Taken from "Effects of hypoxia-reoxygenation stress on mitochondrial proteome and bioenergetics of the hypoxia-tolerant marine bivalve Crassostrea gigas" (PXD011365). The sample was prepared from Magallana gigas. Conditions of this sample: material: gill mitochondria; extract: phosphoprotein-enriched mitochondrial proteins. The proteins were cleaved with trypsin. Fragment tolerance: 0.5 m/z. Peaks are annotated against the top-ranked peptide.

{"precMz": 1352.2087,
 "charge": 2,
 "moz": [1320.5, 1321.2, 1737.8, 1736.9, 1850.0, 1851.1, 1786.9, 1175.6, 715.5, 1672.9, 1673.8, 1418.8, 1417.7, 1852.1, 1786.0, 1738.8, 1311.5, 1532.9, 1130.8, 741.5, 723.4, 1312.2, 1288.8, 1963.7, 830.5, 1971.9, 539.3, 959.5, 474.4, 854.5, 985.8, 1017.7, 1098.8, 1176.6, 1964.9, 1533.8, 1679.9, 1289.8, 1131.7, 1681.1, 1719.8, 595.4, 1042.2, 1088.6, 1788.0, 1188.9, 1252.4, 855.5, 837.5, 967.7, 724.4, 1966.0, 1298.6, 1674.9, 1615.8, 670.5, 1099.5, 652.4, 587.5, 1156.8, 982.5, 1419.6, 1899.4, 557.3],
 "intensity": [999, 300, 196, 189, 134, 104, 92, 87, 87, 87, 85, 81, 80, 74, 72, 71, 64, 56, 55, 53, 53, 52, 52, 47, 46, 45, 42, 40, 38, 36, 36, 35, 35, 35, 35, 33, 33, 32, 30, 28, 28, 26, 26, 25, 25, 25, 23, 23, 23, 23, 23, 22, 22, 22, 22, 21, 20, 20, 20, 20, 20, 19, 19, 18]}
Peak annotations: 474.4 -> y4, 587.5 -> y5 +L, 715.5 -> y6 +K, 830.5 -> y7 +D, 959.5 -> y8 +E, 1088.6 -> y9 +E, 1175.6 -> y10 +S, 1288.8 -> y11 +L, 1417.7 -> y12 +E, 1532.9 -> y13 +D, 1679.9 -> y14 +M(+15.99), 1736.9 -> y15 +G, 1850.0 -> y16 +L, 1017.7 -> y18++ +AI, 1130.8 -> y20++ +II, 1252.4 -> y22++ +QD, 557.3 -> b5, 670.5 -> b6 +I, 741.5 -> b7 +A, 854.5 -> b8 +I, 967.7 -> b9 +L, 1615.8 -> b15, 1719.8 -> y15-NH3, 539.3 -> b5-H2O, 652.4 -> b6-H2O, 723.4 -> b7-H2O, 837.5 -> b8-NH3, 1971.9 -> b18-NH3, 855.5 -> b8 isotope, 1176.6 -> y10 isotope, 1289.8 -> y11 isotope, 1418.8 -> y12 isotope, 1533.8 -> y13 isotope, 1681.1 -> y14 isotope, 1737.8 -> y15 isotope, 1851.1 -> y16 isotope
Proposed peptides:
- SLQDIIAILGM(+15.99)DELSEEDKLTVVR: near certain, 99%
Modified residues: oxidation on M11; Precursor mass error: -0.7 ppm; Bond coverage: 18 of 23; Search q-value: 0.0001; Precursor neutral mass: 2702.403 Da